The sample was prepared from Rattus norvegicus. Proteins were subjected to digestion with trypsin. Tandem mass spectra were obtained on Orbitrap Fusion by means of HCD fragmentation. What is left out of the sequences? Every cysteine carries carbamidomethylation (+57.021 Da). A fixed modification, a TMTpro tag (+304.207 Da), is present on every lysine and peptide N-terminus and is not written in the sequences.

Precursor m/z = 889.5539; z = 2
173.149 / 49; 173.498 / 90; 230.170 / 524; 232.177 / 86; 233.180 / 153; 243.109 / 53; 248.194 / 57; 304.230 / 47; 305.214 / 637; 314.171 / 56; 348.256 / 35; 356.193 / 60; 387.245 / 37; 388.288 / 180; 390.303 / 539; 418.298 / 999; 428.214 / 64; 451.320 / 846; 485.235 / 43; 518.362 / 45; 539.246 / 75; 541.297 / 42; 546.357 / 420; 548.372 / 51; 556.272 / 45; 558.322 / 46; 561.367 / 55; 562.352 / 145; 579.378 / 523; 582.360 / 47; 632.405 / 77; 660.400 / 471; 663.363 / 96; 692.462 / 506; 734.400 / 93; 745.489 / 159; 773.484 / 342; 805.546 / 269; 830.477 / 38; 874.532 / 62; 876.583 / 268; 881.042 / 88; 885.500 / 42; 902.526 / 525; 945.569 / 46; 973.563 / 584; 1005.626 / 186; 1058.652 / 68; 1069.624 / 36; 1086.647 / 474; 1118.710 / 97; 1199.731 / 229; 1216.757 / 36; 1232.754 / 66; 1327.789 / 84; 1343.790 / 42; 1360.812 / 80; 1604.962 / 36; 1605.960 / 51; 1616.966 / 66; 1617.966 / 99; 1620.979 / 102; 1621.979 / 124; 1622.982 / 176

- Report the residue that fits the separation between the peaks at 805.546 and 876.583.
  A gap of 71.037 fits alanine (A), residue mass 71.037.

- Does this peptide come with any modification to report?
  No, there is none to report.

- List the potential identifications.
  IQNLEALLQK - 0.99

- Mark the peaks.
  418.30,b(1)
451.32,y(1)
305.21,whole tag
973.56,b(6)
390.30,a(1)
902.53,b(5)
579.38,y(2)
692.46,y(3)
1086.65,b(7)
660.40,b(3)
546.36,b(2)
773.48,b(4)
805.55,y(4)
876.58,y(5)
1199.73,b(8)
1005.63,y(6)
745.49,a(4)
562.35,y(2)-17
1118.71,y(7)
881.04,precursor-17^2
1327.79,b(9)
1360.81,y(9)
632.41,a(3)
1058.65,a(7)
1232.75,y(8)
428.21,int. NLEA
874.53,a(5)
356.19,int. QNL
314.17,int. LEA
561.37,y(2)-18
243.11,int. QN
945.57,a(6)
518.36,a(2)
485.24,int. QNLE
885.50,b(5)-17
1343.79,y(9)-17
1069.62,b(7)-17